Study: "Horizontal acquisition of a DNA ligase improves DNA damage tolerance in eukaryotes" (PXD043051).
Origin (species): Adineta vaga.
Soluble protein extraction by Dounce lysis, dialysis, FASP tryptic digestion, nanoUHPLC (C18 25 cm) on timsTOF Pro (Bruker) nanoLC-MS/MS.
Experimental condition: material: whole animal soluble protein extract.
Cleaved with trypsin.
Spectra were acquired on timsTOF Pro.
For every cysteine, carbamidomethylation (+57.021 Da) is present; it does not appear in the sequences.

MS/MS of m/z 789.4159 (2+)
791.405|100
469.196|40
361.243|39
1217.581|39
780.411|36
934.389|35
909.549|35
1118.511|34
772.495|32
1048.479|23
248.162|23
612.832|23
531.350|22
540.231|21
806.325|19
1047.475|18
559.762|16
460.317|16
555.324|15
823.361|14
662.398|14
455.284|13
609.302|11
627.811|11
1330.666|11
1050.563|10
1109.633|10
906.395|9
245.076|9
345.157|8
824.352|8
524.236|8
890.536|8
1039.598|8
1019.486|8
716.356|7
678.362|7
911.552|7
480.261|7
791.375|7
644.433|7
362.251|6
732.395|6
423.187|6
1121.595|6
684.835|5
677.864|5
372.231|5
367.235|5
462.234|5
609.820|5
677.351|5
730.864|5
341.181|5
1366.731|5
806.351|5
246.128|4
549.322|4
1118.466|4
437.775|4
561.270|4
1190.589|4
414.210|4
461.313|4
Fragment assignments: y2 +TK (248.16); y3 +L (361.24); y4 +V (460.32); y5 +A (531.35); y6 +I (644.43); y7 +Q (772.50); y8 +H (909.55); y8^2 (455.28); y10 +AE (1109.63); y10^2 (555.32); y11^2 +D (612.83); y12^2 +E (677.35); b4 (469.20); b5 +A (540.23); b7 +EH (806.33); b8 +Q (934.39); b9 +I (1047.48); b9^2 (524.24); b10 +A (1118.51); b10^2 (559.76); b11 +V (1217.58); b11^2 (609.30); b12 +L (1330.67); b13^2 +T (716.36); a8 (906.40); a9 (1019.49); precursor-H2O^2 (780.41); internal ED (245.08); b9 isotope (1048.48)
Match: [-17.0265]-QLEDAEHQIAVLTK
Match confidence: secure
Could also be: nothing close
Calculated mass: 1576.8097 Da
Mass error: +4.8 ppm
Matched intensity: 65%
Cleavages seen: 12 of 13
Order taken from the database: Q1-L2